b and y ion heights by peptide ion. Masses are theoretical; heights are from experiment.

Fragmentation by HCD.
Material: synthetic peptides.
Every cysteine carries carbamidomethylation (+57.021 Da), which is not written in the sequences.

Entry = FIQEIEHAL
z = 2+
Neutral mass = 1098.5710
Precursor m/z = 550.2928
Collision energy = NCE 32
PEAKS
132.102, 9 <y1>
203.139, 12 <y2>
261.160, 41 <b2>
291.666, 9 <y5²⁺>
340.198, 100 <y3>
389.218, 16 <b3>
420.217, 8 <y7²⁺>
469.241, 48 <y4>
476.759, 3 <y8²⁺>
518.261, 7 <b4>
582.325, 44 <y5>
711.367, 54 <y6>
839.426, 78 <y7>
952.510, 11 <y8>
$$$$

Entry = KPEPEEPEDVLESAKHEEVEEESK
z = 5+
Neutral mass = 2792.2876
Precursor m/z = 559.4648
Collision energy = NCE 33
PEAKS
147.113, 39 <y1>
226.155, 37 <b2>
234.145, 39 <y2>
355.198, 61 <b3>
363.187, 10 <y3>
452.250, 19 <b4>
492.230, 19 <y4>
548.597, 7 <y14³⁺>
558.246, 20 <y9²⁺>
581.293, 100 <b5>
621.273, 22 <y5>
622.294, 8 <y10²⁺>
695.327, 44 <y18³⁺>
701.328, 36 <y12²⁺>
710.336, 71 <b6>
720.341, 13 <y6>
765.850, 31 <y13²⁺>
822.392, 37 <y14²⁺>
871.926, 11 <y15²⁺>
929.439, 16 <y16²⁺>
978.426, 16 <y8>
$$$$

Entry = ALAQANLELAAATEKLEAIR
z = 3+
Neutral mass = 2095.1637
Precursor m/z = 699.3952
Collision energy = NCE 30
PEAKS
175.119, 8 <y1>
185.128, 66 <b2>
256.166, 17 <b3>
288.203, 2 <y2>
359.240, 5 <y3>
384.224, 6 <b4>
455.261, 6 <b5>
480.280, 5 <y8²⁺>
488.283, 5 <y4>
515.798, 5 <y9²⁺>
551.317, 7 <y10²⁺>
586.835, 12 <y11²⁺>
601.367, 8 <y5>
643.377, 20 <y12²⁺>
707.899, 29 <y13²⁺>
729.462, 7 <y6>
764.441, 18 <y14²⁺>
811.431, 3 <b8>
821.462, 35 <y15²⁺>
856.981, 100 <y16²⁺>
858.504, 16 <y7>
921.010, 30 <y17²⁺>
956.529, 56 <y18²⁺>
959.552, 16 <y8>
1030.589, 14 <y9>
1101.626, 19 <y10>
1172.663, 19 <y11>
1285.747, 9 <y12>
1414.790, 5 <y13>
$$$$

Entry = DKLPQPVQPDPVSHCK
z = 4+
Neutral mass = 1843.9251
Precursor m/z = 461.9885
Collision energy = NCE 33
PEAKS
147.113, 100 <y1>
244.129, 28 <b2>
291.666, 18 <b5²⁺>
307.143, 42 <y2>
340.192, 24 <b6²⁺>
357.213, 65 <b3>
364.181, 61 <y6²⁺>
421.695, 11 <y7²⁺>
444.202, 20 <y3>
454.266, 22 <b4>
470.221, 25 <y8²⁺>
531.234, 55 <y4>
582.325, 79 <b5>
630.303, 10 <y5>
632.311, 16 <y11²⁺>
696.340, 7 <y12²⁺>
727.356, 85 <y6>
842.383, 21 <y7>
939.435, 41 <y8>
$$$$

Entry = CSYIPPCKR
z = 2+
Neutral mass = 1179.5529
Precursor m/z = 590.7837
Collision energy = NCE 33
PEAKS
175.119, 15 <y1>
248.070, 12 <b2>
329.179, 9 <y5²⁺>
411.133, 38 <b3>
560.297, 9 <y4>
657.350, 100 <y5>
770.434, 10 <y6>
933.497, 10 <y7>
$$$$

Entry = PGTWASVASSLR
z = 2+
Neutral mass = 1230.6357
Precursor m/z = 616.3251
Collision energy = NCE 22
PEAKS
155.081, 16 <b2>
175.119, 6 <y1>
256.129, 37 <b3>
375.235, 6 <y3>
442.208, 27 <b4>
462.267, 27 <y4>
513.246, 58 <b5>
533.304, 56 <y5>
539.288, 7 <y10²⁺>
600.278, 8 <b6>
632.373, 23 <y6>
699.346, 15 <b7>
719.405, 100 <y7>
770.383, 5 <b8>
790.442, 78 <y8>
857.415, 5 <b9>
976.521, 44 <y9>
1077.569, 20 <y10>
1134.590, 19 <y11>
$$$$